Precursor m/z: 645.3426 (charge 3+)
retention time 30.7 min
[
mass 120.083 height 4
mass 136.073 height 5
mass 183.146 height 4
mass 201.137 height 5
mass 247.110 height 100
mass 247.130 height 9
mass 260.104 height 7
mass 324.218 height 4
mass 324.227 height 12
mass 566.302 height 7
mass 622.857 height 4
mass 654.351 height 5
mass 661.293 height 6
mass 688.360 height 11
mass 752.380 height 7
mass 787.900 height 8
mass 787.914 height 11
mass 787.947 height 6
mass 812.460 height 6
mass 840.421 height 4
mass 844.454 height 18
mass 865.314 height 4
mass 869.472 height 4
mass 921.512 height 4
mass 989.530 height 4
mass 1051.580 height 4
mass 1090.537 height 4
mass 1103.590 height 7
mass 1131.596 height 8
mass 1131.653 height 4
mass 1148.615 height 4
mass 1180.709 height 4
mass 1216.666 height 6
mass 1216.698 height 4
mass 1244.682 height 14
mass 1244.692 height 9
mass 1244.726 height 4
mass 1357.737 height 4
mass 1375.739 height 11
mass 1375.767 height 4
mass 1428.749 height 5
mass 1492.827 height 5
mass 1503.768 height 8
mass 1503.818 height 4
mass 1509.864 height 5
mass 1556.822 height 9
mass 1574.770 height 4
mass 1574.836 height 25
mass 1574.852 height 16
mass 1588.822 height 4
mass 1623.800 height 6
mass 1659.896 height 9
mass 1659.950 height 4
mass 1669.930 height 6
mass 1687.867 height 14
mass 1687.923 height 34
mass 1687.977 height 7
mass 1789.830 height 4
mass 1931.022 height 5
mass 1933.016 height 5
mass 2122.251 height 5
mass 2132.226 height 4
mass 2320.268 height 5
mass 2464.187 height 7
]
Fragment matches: 247.110 y2 +PM, 1131.596 b10, 566.302 b10^2, 1244.682 b11 +L, 622.857 b11^2, 1375.739 b12 +M, 688.360 b12^2, 1503.768 b13 +Q, 752.380 b13^2, 1574.836 b14 +A, 787.914 b14^2, 1687.923 b15 +L, 844.454 b15^2, 1357.737 b12-H2O, 1556.822 b14-H2O, 1669.930 b15-H2O, 1103.590 a10, 1216.698 a11, 1659.896 a15, 260.104 int MQ, 324.227 int PLL
Call: VSKMRM[+15.9949]ATPLLMQALPM
Est. probability: 45%
Competing matches: VSKM[+15.9949]RMATPLLMQALPM (confidence 40%)
Positional isomers that this scan does not fully resolve.
Protein: HLA class II histocompatibility antigen gamma chain (CD74, P04233) | Position in protein: 104-120 | Organism: Homo sapiens | Neutral mass: 1933.006 Da

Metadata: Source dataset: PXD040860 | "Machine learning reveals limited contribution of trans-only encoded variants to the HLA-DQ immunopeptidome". Source organism: Homo sapiens. Recorded for this sample: run type: fraction series; strain: IHW09023; material: HLA-homozygous B lymphoblastoid cells; medium: RPMI with 15% fetal bovine serum and sodium pyruvate; extract: HLA-DQ-bound peptides (SPVL3 antibody affinity eluate); fraction: RP-HPLC fraction 26. Prep note: protease digestion skipped. Data acquired on TripleTOF 5600.